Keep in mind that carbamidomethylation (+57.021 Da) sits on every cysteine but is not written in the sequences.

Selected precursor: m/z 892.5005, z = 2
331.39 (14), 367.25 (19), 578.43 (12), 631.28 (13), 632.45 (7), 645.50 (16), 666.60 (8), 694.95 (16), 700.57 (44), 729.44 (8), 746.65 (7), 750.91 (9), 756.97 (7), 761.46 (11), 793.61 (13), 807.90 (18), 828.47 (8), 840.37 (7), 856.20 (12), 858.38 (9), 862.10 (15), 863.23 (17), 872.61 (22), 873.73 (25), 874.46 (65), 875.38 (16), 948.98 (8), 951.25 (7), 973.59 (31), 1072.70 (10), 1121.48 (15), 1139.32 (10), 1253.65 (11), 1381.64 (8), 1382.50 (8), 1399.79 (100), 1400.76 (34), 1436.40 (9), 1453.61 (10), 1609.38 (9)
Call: AVTIPTEVTGGLNTVGVR
How sure: 99%
Chemical formula: C77H134N22O26; Bonds covered: 9 of 17; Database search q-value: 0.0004; Taxon: Acetobacterium wieringae; Neutral mass: 1782.986 Da
Fragment assignments: y3 331.39, y6 645.50, y9 872.61, y10 973.59, y11 1072.70, y14 1399.79, y14^2 700.57, y15^2 756.97, y16^2 807.90, b13 1253.65, b15 1453.61, y14-H2O 1381.64, b4-H2O 367.25, b8-H2O 793.61, b12-H2O 1121.48, y14-H2O iso1 1382.50, y14 iso1 1400.76

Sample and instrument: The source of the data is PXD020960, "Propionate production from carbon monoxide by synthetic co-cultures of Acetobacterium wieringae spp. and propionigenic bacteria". The study's record names Acetobacterium wieringae and Anaerotignum neopropionicum DSM 3847. Recorded for this sample: strain: Acetobacterium wieringae strain JM + Anaerotignum neopropionicum DSM 3847; material: cell pellet; treatment: carbon monoxide with 20 mM acetate; medium: basal medium with 1 mM formate, 0.1 g/L yeast extract, 20 mM acetate, CO/N2/CO2 (50:30:20) headspace; time: day 4; extract: SDS lysate, in-gel trypsin digest; fraction: gel slice 2. Enzyme: trypsin. Which instrument and fragmentation? LTQ Orbitrap and CID. Fragments were measured at unit resolution, so match them within 0.5 m/z.